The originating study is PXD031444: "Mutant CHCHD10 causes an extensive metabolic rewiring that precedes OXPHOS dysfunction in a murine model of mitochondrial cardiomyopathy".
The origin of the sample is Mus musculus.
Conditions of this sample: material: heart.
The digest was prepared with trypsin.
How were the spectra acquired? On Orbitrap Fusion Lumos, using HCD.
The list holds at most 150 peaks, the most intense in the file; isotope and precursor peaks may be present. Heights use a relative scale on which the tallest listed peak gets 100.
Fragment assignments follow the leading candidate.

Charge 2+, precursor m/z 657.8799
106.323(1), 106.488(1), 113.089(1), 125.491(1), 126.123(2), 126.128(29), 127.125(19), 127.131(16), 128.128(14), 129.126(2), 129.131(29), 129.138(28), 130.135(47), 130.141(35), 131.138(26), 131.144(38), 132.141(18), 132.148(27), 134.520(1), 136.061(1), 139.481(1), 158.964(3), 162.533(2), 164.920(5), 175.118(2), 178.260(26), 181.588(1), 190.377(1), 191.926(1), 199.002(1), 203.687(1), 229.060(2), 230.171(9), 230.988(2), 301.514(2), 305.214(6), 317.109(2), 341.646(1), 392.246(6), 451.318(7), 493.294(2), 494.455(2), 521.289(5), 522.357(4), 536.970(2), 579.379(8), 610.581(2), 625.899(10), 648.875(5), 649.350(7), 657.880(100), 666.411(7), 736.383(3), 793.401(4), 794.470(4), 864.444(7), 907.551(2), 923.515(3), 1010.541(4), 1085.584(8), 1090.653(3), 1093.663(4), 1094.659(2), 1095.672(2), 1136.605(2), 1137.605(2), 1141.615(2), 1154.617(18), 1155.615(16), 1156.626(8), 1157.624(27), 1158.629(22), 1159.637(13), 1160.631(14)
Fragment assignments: 451.32 [y1], 522.36 [y2], 579.38 [y3], 666.41 [y4], 794.47 [y5], 923.52 [y6], 392.25 [b1], 521.29 [b2], 649.35 [b3], 736.38 [b4], 793.40 [b5], 864.44 [b6], 493.29 [a2], 648.88 [prec-H2O++], 657.88 [prec++], 305.21 [tag ion], 126.12 [reporter], 126.13 [reporter], 127.13 [reporter], 127.13 [reporter], 128.13 [reporter], 129.13 [reporter], 129.13 [reporter], 129.14 [reporter], 130.14 [reporter], 130.14 [reporter], 131.14 [reporter], 131.14 [reporter], 132.14 [reporter], 132.15 [reporter]
Shortlist:
1. (+304.21)-SEQSGAK(+304.21) [confident, 99%]
Modifications: a TMTpro tag on the N-terminus and a TMTpro tag on K7 | Elemental formula: C43[13C]14H97N11[15N]4O19 | Error: +1.2 ppm | Matched intensity: 68% | Bonds covered: 6 of 6 | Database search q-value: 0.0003 | Precursor neutral mass: 1313.745 Da